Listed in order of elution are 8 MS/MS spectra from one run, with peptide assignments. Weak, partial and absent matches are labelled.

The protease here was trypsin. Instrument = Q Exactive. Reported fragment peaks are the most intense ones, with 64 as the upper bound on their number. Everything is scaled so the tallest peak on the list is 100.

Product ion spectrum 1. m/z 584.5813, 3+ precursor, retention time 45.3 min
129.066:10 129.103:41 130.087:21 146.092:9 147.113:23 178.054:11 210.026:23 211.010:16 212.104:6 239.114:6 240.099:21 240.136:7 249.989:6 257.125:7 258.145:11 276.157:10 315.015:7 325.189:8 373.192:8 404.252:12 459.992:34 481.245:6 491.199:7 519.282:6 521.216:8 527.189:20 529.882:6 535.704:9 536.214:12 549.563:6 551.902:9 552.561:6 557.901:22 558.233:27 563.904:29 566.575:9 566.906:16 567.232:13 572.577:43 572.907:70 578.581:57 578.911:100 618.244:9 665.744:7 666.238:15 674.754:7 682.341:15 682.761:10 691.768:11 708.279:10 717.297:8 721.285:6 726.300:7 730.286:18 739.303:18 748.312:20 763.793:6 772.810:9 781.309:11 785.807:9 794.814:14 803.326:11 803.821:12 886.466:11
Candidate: QQIEETTSDYDKEK with a calcium ion in place of two protons (+37.947 Da); the site is not settled (prob. 0.90)
Identified fragments: 129.103 = y1-H2O+ | 130.087 = y1-NH3+ | 147.113 = y1+ | 239.114 = b2-H2O+ | 240.099 = b2-NH3+ | 257.125 = b2+ | 258.145 = y2-H2O+ | 276.157 = y2+ | 404.252 = y3+ | 481.245 = b4-H2O+ | 519.282 = y4+ | 578.581 = prec-H2O+++ | 578.911 = prec-NH3+++ | 618.244 = y10-H2O++ | 666.238 = b5+ | 682.341 = y5+ | 682.761 = y11-H2O++ | 691.768 = y11++ | 730.286 = b12-NH3++ | 739.303 = y12-H2O++ | 748.312 = y12++ | 794.814 = b13-NH3++ | 803.326 = b13++ | 803.821 = y13-NH3++

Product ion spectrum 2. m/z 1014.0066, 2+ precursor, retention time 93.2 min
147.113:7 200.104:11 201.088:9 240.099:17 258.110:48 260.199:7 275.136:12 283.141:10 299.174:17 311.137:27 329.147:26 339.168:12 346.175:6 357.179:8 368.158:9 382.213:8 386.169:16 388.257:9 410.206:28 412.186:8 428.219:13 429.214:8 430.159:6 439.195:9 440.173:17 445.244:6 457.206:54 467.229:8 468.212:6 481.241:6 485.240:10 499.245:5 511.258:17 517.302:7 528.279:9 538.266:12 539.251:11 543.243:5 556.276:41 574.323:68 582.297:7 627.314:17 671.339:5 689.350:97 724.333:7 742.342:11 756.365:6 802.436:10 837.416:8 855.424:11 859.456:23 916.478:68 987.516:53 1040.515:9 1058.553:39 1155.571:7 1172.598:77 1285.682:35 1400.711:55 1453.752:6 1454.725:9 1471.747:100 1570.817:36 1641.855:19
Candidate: GAEQAVADINAAGGIN[Deamidated]GEQIK (prob. 0.99)
Order not shown by the fragments: G1-E3
Identified fragments: 147.113 = y1+ | 200.104 = internal-QA | 201.088 = internal-AE | 240.099 = b3-H2O+ | 258.110 = b3+ | 260.199 = y2+ | 299.174 = internal-QAV | 311.137 = internal-AEQ-H2O | 329.147 = internal-AEQ | 357.179 = internal-AVAD | 368.158 = b4-H2O+ | 386.169 = b4+ | 388.257 = y3+ | 428.219 = internal-EQAV | 429.214 = a5+ | 430.159 = internal-N[Deamidated]GEQ | 439.195 = b5-H2O+ | 457.206 = b5+ | 517.302 = y4+ | 528.279 = a6+ | 538.266 = b6-H2O+ | 539.251 = b6-NH3+ | 556.276 = b6+ | 574.323 = y5+ | 627.314 = b7+ | 671.339 = y6-H2O+ | 689.350 = y6+ | 724.333 = b8-H2O+ | 742.342 = b8+ | 802.436 = y7+ | 837.416 = b9-H2O+ | 855.424 = b9+ | 859.456 = y8+ | 916.478 = y9+ | 987.516 = y10+ | 1040.515 = b11+ | 1058.553 = y11+ | 1155.571 = y12-NH3+ | 1172.598 = y12+ | 1285.682 = y13+ | 1400.711 = y14+ | 1454.725 = y15-NH3+ | 1471.747 = y15+ | 1570.817 = y16+ | 1641.855 = y17+

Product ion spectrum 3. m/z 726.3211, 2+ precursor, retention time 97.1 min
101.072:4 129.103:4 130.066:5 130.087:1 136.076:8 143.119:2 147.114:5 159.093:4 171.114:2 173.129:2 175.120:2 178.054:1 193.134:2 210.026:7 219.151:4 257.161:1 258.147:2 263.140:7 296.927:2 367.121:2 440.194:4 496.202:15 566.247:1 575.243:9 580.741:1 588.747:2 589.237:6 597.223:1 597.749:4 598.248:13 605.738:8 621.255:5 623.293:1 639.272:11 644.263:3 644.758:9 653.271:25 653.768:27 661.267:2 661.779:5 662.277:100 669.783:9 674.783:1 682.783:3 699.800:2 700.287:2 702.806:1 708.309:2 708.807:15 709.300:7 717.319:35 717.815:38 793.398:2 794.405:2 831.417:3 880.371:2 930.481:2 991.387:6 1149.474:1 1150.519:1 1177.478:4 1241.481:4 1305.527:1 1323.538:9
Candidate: LPGYVMYEWQK and a calcium ion in place of two protons (+37.947 Da), position not fixed by the fragments (prob. 0.50); or none of these (prob. 0.50)
Identified fragments: 101.072 = Imm-Q | 129.103 = y1-H2O+ | 130.087 = y1-NH3+ | 136.076 = Imm-Y | 147.114 = y1+ | 159.093 = Imm-W | 193.134 = b2-H2O+ | 257.161 = y2-H2O+ | 258.147 = y2-NH3+ | 621.255 = y9++ | 661.267 = y10-NH3++ | 669.783 = y10++ | 717.319 = prec-H2O++ | 717.815 = prec-NH3++ | 991.387 = b8+ | 1149.474 = a9+ | 1177.478 = b9+ | 1305.527 = b10+

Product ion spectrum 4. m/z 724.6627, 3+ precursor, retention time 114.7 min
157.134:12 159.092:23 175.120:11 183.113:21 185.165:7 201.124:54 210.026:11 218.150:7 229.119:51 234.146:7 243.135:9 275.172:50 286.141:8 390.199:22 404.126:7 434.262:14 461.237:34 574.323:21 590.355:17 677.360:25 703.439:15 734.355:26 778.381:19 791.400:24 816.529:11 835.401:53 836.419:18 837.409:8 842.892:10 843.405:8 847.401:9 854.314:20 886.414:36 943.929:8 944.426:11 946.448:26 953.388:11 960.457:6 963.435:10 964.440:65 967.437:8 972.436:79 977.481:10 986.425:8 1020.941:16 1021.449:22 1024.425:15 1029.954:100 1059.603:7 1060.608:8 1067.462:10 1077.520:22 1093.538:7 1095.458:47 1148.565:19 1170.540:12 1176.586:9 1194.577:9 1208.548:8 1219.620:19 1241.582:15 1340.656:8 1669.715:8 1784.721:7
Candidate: IDGDSESQVAAIETC[Carbamidomethyl]IADGAK, carrying a sodium ion in place of a proton (+21.982 Da) at an undetermined site (prob. 0.90)
Identified fragments: 201.124 = a2+ | 218.150 = y2+ | 229.119 = b2+ | 243.135 = internal-IE | 275.172 = y3+ | 286.141 = b3+ | 390.199 = y4+ | 461.237 = y5+ | 574.323 = y6+ | 734.355 = y7+ | 835.401 = y8+ | 842.892 = y16++ | 854.314 = b8+ | 886.414 = y17++ | 943.929 = y18++ | 944.426 = y18++ isotope | 953.388 = b9+ | 963.435 = y19-H2O++ | 964.440 = y9+ | 972.436 = y19++ | 1020.941 = y20-H2O++ | 1021.449 = y20-NH3++ | 1024.425 = b10+ | 1029.954 = y20++ | 1067.462 = a11+ | 1077.520 = y10+ | 1095.458 = b11+ | 1148.565 = y11+ | 1208.548 = b12+ | 1219.620 = y12+

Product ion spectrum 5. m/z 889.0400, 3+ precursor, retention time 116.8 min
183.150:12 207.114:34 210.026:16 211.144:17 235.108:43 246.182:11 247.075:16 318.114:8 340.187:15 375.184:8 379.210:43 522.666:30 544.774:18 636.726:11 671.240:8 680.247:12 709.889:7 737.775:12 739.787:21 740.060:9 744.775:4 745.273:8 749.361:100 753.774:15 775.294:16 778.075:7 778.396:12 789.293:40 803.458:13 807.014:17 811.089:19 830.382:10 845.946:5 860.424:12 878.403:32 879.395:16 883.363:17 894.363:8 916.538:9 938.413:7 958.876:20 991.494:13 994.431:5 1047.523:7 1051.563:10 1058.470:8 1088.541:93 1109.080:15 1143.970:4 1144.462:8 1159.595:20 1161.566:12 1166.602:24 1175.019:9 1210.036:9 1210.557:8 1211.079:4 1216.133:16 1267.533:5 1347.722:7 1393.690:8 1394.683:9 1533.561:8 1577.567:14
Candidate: MDASQEQTDVESFAPLEPSADGFR, carrying a calcium ion in place of two protons (+37.947 Da) at an undetermined site (prob. 0.40); or none of these (prob. 0.60)
Identified fragments: 247.075 = b2+ | 318.114 = b3+ | 340.187 = internal-PLE | 375.184 = y7++ | 379.210 = y3+ | 544.774 = y10++ | 749.361 = y7+ | 878.403 = y8+ | 883.363 = prec-NH3+++ | 938.413 = y17++ | 991.494 = y9+ | 1088.541 = y10+ | 1159.595 = y11+ | 1210.036 = y22++ | 1267.533 = y23++ | 1393.690 = y13+ | 1394.683 = y13+ isotope | 1577.567 = b14+

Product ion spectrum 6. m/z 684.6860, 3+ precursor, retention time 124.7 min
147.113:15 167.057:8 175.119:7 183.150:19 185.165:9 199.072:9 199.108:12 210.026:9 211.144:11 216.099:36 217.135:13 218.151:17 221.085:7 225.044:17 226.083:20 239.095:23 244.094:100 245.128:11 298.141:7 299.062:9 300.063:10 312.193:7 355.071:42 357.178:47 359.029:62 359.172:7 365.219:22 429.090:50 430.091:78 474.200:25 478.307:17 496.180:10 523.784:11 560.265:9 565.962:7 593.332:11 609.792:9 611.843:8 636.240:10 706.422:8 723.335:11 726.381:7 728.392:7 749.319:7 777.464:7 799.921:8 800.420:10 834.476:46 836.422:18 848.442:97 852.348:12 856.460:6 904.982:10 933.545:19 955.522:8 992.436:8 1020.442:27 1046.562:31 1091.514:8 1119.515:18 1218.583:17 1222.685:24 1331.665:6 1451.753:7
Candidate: NEIPFNDPAVVGALDIFAK, carrying a sodium ion in place of a proton (+21.982 Da) at an undetermined site (prob. 0.90)
Identified fragments: 147.113 = y1+ | 183.150 = internal-IP-CO | 211.144 = internal-IP | 216.099 = a2+ | 217.135 = internal-PF-CO | 218.151 = y2+ | 226.083 = b2-H2O+ | 244.094 = b2+ | 245.128 = internal-PF | 357.178 = b3+ | 359.172 = internal-PFN | 365.219 = y3+ | 478.307 = y4+ | 496.180 = internal-PFND[Cation:Na] | 565.962 = y16+++ | 593.332 = y5+ | 706.422 = y6+ | 726.381 = y14++ | 799.921 = y15++ | 800.420 = y15++ isotope | 834.476 = y8+ | 848.442 = y16++ | 852.348 = b7+ | 904.982 = y17++ | 933.545 = y9+ | 1020.442 = b9+ | 1091.514 = a10+ | 1119.515 = b10+ | 1218.583 = b11+ | 1451.753 = y14+

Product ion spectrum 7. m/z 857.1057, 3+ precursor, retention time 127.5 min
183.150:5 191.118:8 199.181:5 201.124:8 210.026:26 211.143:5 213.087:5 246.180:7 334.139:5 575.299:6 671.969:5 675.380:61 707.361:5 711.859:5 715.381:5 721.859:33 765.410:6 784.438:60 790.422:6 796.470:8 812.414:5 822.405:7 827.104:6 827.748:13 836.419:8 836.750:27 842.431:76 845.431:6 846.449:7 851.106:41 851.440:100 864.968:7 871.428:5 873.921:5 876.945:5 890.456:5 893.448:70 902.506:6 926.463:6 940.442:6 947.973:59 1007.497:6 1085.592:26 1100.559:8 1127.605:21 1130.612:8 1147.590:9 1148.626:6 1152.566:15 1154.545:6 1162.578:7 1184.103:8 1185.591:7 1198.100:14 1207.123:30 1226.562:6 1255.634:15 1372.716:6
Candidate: none found

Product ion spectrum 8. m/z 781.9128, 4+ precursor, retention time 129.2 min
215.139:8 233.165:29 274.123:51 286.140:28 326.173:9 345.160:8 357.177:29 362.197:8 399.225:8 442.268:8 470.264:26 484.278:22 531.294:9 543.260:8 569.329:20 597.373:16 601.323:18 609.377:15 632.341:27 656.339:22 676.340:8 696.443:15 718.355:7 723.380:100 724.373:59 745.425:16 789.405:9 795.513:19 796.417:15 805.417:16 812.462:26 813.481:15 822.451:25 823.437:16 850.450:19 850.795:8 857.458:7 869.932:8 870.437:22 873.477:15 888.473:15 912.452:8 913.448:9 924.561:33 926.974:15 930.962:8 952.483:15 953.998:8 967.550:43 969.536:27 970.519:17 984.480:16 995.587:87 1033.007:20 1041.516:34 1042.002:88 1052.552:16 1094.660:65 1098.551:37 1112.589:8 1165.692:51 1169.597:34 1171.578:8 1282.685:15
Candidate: LGADWIKPGNLVSNGAFTLAEFVPNDHIK as its M+1 isotope (prob. 0.50); or LGADWIKPGNLVSN[Deamidated]GAFTLAEFVPNDHIK (prob. 0.40)
Identified fragments under the best match: 357.177 = b4+ | 362.197 = y6++ | 543.260 = b5+ | 656.339 = b6+ | 723.380 = y6+ | 805.417 = y7-NH3+ | 822.451 = y7+ | 823.437 = y23+++ | 952.483 = y8-NH3+ | 1052.552 = b10+ | 1098.551 = y9+ | 1169.597 = y10+ | 1282.685 = y11+